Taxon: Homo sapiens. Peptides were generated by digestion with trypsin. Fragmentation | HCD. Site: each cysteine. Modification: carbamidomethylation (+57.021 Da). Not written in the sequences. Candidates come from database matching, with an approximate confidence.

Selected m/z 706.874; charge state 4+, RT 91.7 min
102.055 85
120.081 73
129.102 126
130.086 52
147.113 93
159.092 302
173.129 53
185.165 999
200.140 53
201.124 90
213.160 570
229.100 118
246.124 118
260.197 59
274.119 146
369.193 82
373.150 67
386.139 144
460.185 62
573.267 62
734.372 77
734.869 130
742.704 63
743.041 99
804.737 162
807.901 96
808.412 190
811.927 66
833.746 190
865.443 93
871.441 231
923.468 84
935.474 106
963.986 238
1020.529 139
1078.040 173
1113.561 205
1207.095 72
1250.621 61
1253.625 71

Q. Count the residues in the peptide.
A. Number of residues: 24.

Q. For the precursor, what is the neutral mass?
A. Mass (neutral) 2823.467 Da, computed as (m/z − 1.00728) × 4.

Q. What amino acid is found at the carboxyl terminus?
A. Lysine, i.e. K.

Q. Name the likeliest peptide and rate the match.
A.
#1 LVLSWADLGPDKYLSDKDFQCLIK [99%]

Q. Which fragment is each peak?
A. imm. F 120.081, y1-H2O 129.102, y1-NH3 130.086, y1 147.113, imm. W 159.092, int. LS-CO 173.129, a2 185.165, int. LS 201.124, b2 213.160, int. SW-CO 246.124, y2 260.197, int. SW 274.119, int. WAD 373.150, int. SWAD 460.185, y19+++ 742.704, y19+++ 13C 743.041, y20+++ 804.737, y21+++ 833.746, y22+++ 871.441, y7 923.468, y15++ 935.474, y16++ 963.986, y17++ 1020.529, y18++ 1078.040, y19++ 1113.561, y10 1253.625